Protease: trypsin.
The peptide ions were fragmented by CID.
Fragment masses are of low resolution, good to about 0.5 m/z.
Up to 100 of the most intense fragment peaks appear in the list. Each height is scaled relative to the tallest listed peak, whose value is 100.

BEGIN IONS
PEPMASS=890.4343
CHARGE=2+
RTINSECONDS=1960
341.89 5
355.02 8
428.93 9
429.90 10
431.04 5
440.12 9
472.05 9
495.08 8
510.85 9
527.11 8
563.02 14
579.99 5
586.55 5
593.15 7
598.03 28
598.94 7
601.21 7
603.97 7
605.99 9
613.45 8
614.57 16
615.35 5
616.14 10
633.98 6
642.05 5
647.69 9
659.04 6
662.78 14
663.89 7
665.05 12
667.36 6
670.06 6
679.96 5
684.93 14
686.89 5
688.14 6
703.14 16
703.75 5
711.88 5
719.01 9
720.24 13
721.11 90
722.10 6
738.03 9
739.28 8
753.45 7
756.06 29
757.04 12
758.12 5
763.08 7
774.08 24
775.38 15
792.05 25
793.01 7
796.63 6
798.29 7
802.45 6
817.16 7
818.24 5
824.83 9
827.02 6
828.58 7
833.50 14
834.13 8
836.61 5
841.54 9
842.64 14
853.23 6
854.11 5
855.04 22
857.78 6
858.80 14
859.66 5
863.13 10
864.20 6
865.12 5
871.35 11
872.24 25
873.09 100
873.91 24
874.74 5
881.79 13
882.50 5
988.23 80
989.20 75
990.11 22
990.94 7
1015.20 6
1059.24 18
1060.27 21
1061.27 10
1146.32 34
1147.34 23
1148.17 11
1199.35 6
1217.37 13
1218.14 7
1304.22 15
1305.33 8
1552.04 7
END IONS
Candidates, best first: {"ETSSASASAPATGVTSDIK": 0.99}
Theoretical neutral mass: 1778.8534 Da
Precursor mass error: +0.4 ppm
Backbone bonds with an ion: 7 of 18
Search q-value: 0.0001
Precursor neutral mass: 1778.854 Da
Order not shown by the fragments: E1-T2, A5-S6, P10-T12, G13-K19
Peak labels: b6 or y5 563.02 | a7 605.99 | b7-H2O 616.14 | b7 633.98 | y15++ 688.14 | y7 719.01 | b8 721.11 | b8 M+1 722.10 | b9-H2O 774.08 | y17++ 775.38 | b9 792.05 | b9 M+1 793.01 | y10 988.23 | y11 1059.24 | b12 1061.27 | y12 1146.32 | y12 M+1 1147.34 | y13 1217.37